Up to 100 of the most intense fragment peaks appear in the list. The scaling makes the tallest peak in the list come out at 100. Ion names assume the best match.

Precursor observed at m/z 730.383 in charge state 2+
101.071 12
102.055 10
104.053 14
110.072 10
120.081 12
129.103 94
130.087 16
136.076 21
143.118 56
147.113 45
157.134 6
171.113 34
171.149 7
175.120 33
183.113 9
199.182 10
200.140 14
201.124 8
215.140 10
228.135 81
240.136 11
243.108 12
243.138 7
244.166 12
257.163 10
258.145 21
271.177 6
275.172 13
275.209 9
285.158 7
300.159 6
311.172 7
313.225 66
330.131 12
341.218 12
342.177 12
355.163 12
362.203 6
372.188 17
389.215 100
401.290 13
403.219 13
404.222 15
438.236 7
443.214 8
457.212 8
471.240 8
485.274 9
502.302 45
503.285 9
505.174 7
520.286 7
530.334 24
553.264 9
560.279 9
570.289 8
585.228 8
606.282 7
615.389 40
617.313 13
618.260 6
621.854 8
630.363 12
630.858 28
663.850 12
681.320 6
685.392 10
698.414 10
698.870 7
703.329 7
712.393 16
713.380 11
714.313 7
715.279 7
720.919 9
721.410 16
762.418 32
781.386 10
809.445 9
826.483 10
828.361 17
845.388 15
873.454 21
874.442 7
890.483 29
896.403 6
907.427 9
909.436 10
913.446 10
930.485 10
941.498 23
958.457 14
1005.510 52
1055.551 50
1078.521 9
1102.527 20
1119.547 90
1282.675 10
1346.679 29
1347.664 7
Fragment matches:
| m/z | ion |
|---|---|
| 147.11 | y1+ +K |
| 275.17 | y2+ +Q |
| 389.22 | y3+ +N |
| 502.30 | y4+ +L |
| 615.39 | y5+ +L |
| 762.42 | y6+ +M(+15.99) |
| 890.48 | y7+ +Q |
| 1005.51 | y8+ +D |
| 1119.55 | y9+ +N |
| 560.28 | y9++ |
| 1346.68 | y12+ +GGI |
| 171.11 | b2+ +IG |
| 228.14 | b3+ +G |
| 341.22 | b4+ +I |
| 570.29 | b6+ +ND |
| 845.39 | b8+ +QM(+15.99) |
| 958.46 | b9+ +L |
| 129.10 | y1-H2O+ |
| 130.09 | y1-NH3+ |
| 257.16 | y2-H2O+ |
| 258.15 | y2-NH3+ |
| 372.19 | y3-NH3+ |
| 485.27 | y4-NH3+ |
| 826.48 | y7-CH4SO+ |
| 873.45 | y7-NH3+ |
| 1055.55 | y9-CH4SO+ |
| 1102.53 | y9-NH3+ |
| 1282.68 | y12-CH4SO+ |
| 438.24 | b5-NH3+ |
| 553.26 | b6-NH3+ |
| 681.32 | b7-NH3+ |
| 781.39 | b8-CH4SO+ |
| 828.36 | b8-NH3+ |
| 143.12 | a2+ |
| 200.14 | a3+ |
| 313.23 | a4+ |
| 243.11 | internal-NQ |
| 285.16 | internal-GIN |
| 342.18 | internal-GGIN |
| 505.17 | internal-NDQM(+15.99) |
| 101.07 | imm Q |
| 104.05 | imm M |
Peptide: IGGINDQM(+15.99)LLNQK (0.99)
PTMs: oxidation on M8; Formula: C61H106N18O21S; Calculated monoisotopic mass: 1458.7501 Da; Share of listed intensity explained: 65%; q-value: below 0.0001; Source protein: Endoglucanase (MMP1116, Q6LY75); Position in protein: 84-96; Protein's organism: Methanococcus maripaludis; Measured neutral mass: 1458.751 Da

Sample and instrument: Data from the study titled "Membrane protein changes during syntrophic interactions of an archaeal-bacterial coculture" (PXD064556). The study covers Nitratidesulfovibrio vulgaris str. Hildenborough and Methanococcus maripaludis S2. Recorded for this sample: treatment: monoculture; material: whole cells; medium: CCMA medium, anaerobic, 37 °C; time: stationary phase. Digestion was done with trypsin. Data were collected with HCD fragmentation on Orbitrap Exploris 480.